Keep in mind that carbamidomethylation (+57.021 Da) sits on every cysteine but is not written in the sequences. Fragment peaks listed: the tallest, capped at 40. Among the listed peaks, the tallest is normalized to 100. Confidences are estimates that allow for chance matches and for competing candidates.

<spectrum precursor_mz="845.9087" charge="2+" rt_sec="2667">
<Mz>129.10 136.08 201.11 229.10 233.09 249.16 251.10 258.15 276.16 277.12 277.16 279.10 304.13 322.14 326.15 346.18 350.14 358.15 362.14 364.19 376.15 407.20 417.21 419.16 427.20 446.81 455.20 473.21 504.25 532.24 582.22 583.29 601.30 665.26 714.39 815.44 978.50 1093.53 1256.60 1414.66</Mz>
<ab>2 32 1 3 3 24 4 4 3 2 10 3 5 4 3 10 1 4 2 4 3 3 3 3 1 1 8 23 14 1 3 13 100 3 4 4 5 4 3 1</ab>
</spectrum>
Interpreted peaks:
276.16	y2
407.20	y3
504.25	y4
601.30	y5
714.39	y6
815.44	y7
978.50	y8
1093.53	y9
1256.60	y10
1414.66	y12
277.16	b2
364.19	b3
129.10	y1-H2O
258.15	y2-H2O
583.29	y5-H2O
346.18	b3-H2O
417.21	b4-H2O
249.16	a2
201.11	int PM-CO
229.10	int PM
233.09	int YS-H2O
251.10	int YS
279.10	int YD
304.13	int YSA-H2O
322.14	int YSA
326.15	int PPM
350.14	int AYD
358.15	int PME
455.20	int PPME
136.08	Imm-Y
Rank 1: LYSAYDYTIPPMEK (very strong, 99%)
PTMs: none | Theoretical neutral mass: 1689.7960 Da | Precursor error: +4.0 ppm | Share of listed intensity explained: 87% | Protein match: Deoxyuridine 5'-triphosphate nucleotidohydrolase, mitochondrial (DUT, P33316) | Protein positions: 138-151 | Protein's organism: Homo sapiens | Measured neutral mass: 1689.803 Da | Order taken from the database: L1-Y2, E13-K14

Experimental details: The sample comes from Homo sapiens. Acquired with HCD fragmentation.